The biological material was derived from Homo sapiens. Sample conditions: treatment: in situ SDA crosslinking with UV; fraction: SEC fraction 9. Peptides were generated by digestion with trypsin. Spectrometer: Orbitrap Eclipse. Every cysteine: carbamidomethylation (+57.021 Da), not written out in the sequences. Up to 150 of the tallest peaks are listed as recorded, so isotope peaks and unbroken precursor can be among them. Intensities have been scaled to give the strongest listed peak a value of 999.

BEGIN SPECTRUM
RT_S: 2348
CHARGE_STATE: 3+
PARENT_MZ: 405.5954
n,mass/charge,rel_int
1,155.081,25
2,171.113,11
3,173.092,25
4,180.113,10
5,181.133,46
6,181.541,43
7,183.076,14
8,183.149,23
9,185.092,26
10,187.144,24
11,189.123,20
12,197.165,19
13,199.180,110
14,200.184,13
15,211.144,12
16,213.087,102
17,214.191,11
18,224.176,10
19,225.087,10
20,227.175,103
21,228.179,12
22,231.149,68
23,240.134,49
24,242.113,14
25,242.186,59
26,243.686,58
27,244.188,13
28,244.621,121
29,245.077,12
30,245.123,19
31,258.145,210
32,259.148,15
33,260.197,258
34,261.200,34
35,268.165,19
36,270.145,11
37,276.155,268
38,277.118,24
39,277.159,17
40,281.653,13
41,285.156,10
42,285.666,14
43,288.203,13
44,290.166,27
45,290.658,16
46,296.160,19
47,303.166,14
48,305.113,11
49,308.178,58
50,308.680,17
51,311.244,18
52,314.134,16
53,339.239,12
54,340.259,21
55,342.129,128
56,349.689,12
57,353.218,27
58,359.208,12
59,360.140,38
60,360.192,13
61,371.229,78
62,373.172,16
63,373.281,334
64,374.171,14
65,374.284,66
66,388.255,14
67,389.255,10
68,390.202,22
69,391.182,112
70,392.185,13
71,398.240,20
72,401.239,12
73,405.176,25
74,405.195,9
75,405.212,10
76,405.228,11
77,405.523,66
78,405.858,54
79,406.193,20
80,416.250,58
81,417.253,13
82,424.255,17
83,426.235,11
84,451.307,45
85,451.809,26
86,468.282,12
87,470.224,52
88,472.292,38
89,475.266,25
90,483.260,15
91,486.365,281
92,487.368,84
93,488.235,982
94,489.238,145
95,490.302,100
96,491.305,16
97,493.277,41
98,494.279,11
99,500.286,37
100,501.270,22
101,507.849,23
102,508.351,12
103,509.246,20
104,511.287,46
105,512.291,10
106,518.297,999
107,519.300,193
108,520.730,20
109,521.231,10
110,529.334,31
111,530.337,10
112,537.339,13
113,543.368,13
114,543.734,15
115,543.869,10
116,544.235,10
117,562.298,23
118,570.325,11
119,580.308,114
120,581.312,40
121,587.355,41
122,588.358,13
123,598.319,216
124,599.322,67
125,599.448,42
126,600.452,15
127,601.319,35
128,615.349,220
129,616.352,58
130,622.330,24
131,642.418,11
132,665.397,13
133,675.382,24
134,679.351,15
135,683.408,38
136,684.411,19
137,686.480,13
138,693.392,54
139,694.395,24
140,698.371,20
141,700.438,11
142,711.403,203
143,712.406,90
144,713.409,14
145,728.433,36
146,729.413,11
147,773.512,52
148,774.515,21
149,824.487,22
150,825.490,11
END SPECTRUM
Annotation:
373.281: y3
486.365: y4
260.197: y2
598.319: b6-H2O
711.403: b7-H2O
712.406: b7-H2O 13C
487.368: y4 13C
599.322: b6-H2O 13C
374.284: y3 13C
243.686: y4²⁺
416.250: internal IKSS
773.512: y7
511.287: b5-H2O
451.307: y8²⁺
599.448: y5
261.200: y2 13C
451.809: y8²⁺ 13C
173.092: a2
187.144: y3²⁺
507.849: y9²⁺
824.487: b8-H2O
340.259: internal LII
774.515: y7 13C
296.160: b3-H2O
424.255: b4-H2O
600.452: y5 13C
713.409: b7-H2O 13C2
303.166: internal KSS
183.076: b2-H2O
686.480: y6
543.368: y10²⁺
244.188: y4²⁺ 13C
417.253: internal IKSS 13C
401.239: internal SSLI
508.351: y9²⁺ 13C
729.413: b7
512.291: b5-H2O 13C
285.156: internal KSS-H2O
543.869: y10²⁺ 13C
Likeliest peptide: EAIKSSLIILK
Chance of being right: 99%
Chemical formula: C56H103N13O16 | Calculated monoisotopic mass: 1213.7646 Da | Explained intensity: 27% | Cleavages seen: 9 of 10 | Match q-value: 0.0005 | Organism: Homo sapiens | Measured neutral mass: 1213.764 Da
Probably mixed in: KIEFPLPDEK (3+), giving b2 242.186, y2 276.155, b3 371.229, y3 391.182, y4 488.235, b4 518.297, y5 601.319, b5 615.349, y6 698.371, b6 728.433, b7 825.490